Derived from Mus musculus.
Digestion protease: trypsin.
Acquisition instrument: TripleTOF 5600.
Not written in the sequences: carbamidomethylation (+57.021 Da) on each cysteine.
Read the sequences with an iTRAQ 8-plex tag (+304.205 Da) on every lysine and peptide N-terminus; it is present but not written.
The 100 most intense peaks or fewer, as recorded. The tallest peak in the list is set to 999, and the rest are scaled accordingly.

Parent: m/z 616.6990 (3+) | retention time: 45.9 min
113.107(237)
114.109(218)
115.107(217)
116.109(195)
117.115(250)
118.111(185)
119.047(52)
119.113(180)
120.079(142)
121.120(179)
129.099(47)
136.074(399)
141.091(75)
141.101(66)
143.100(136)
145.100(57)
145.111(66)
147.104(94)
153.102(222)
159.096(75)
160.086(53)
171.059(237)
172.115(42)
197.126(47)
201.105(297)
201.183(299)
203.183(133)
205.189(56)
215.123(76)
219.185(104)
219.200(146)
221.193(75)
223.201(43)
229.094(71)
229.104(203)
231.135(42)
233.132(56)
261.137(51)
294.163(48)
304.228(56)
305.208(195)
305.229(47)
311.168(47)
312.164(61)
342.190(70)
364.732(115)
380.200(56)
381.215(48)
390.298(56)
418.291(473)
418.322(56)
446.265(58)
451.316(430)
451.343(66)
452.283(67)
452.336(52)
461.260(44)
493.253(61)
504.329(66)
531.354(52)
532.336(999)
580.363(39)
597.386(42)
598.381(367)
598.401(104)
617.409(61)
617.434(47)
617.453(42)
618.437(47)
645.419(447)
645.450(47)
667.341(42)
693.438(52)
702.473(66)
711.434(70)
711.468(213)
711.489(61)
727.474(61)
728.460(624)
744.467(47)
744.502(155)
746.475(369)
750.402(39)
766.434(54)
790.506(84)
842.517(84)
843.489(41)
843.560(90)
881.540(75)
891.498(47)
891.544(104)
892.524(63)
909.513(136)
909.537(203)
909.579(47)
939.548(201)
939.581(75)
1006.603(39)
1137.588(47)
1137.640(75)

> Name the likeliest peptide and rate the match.
LNITYPMLFK
Confidence: 99%

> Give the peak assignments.
m/z 532.336: b2
m/z 728.460: b4-H2O
m/z 418.291: b1
m/z 645.419: b3
m/z 451.316: y1
m/z 136.074: Imm-Y
m/z 746.475: b4
m/z 598.381: y2
m/z 117.115: tag reporter
m/z 113.107: tag reporter
m/z 114.109: tag reporter
m/z 115.107: tag reporter
m/z 711.468: y3
m/z 909.537: b5
m/z 939.548: y5
m/z 116.109: tag reporter
m/z 118.111: tag reporter
m/z 119.113: tag reporter
m/z 121.120: tag reporter
m/z 842.517: y4
m/z 881.540: a5
m/z 1137.640: b7
m/z 892.524: b5-NH3
m/z 390.298: a1
m/z 1006.603: b6

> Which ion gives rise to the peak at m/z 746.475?
That peak, m/z 746.475, is b4: the first 4 residues (LNIT), charge 1+.

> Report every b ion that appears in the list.
b1, b2, b3, b4, b5, b6 and b7.

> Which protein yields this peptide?
Ubiquitin recognition factor in ER-associated degradation protein 1 (Ufd1, P70362), residues 59 to 68.